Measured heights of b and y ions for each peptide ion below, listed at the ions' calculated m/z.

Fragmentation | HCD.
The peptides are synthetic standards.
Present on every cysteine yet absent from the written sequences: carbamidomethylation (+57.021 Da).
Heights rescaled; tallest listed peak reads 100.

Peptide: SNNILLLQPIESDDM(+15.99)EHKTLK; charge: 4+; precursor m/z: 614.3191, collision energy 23
202.082 3 b2
316.125 3 b3
429.209 7 b4
520.252 29 y13 3+
542.293 8 b5
562.938 2 y14 3+
610.285 4 y10 2+
655.377 21 b6
674.806 9 y11 2+
676.022 2 y17 3+
731.348 4 y12 2+
732.360 2 b19 3+
768.461 7 b7
779.875 100 y13 2+
843.904 5 y14 2+
896.520 3 b8
900.446 3 y15 2+
956.988 1 y16 2+
1013.530 1 y17 2+

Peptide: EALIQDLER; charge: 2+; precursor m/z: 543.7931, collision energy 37
175.119 36 y1
201.087 63 b2
304.162 10 y2
314.171 21 b3
330.669 2 y5 2+
387.211 1 y6 2+
417.246 47 y3
532.273 48 y4
660.331 100 y5
773.415 67 y6
886.499 23 y7
957.536 2 y8

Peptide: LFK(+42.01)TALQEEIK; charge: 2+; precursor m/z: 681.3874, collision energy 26
147.113 8 y1
260.197 8 y2
261.160 19 b2
389.239 4 y3
431.265 48 b3
518.282 10 y4
532.313 9 b4
551.311 58 y9 2+
603.350 6 b5
624.845 33 y10 2+
646.341 15 y5
716.434 4 b6
759.425 24 y6
830.462 41 y7
844.493 2 b7
931.509 100 y8
973.535 2 b8
1101.615 57 y9
1215.662 2 b10
1248.683 3 y10

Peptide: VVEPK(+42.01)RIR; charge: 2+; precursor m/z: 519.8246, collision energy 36
175.119 31 y1
199.144 49 b2
288.203 9 y2
328.187 3 b3
356.235 100 y5 2+
420.756 21 y6 2+
470.290 25 y7 2+
614.410 2 y4
711.462 32 y5
751.446 12 b6
840.505 14 y6
864.530 3 b7

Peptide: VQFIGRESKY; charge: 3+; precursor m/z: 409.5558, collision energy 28
182.081 18 y1
228.134 28 b2
310.176 5 y2
370.190 12 y6 2+
375.203 2 b3
397.208 5 y3
426.732 19 y7 2+
500.267 100 y8 2+
526.251 1 y4
564.296 20 y9 2+
739.373 36 y6
852.457 14 y7
999.526 2 y8

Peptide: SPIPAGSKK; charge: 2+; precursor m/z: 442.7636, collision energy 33
147.113 12 y1
185.092 37 b2
275.208 6 y2
294.179 12 y6 2+
298.176 6 b3
362.240 2 y3
399.248 2 y8 2+
419.261 8 y4
490.298 10 y5
587.351 100 y6
700.435 11 y7

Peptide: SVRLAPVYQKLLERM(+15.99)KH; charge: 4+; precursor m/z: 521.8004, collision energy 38
156.077 100 y1
187.108 2 b2
228.650 1 b4 2+
264.169 12 b5 2+
284.172 2 y2
312.695 44 b6 2+
343.209 13 b3
415.221 1 y6 2+
456.293 11 b4
471.763 3 y7 2+
519.957 1 y12 3+
527.330 91 b5
535.811 8 y8 2+
571.838 2 b10 2+
587.308 3 y4
599.840 3 y9 2+
624.383 3 b6
628.380 4 b11 2+
681.372 7 y10 2+
716.351 3 y5
723.451 46 b7
730.906 1 y11 2+
779.432 2 y12 2+
829.435 5 y6
886.515 9 b8
942.519 4 y7
1014.573 3 b9
1070.614 2 y8
1142.668 4 b10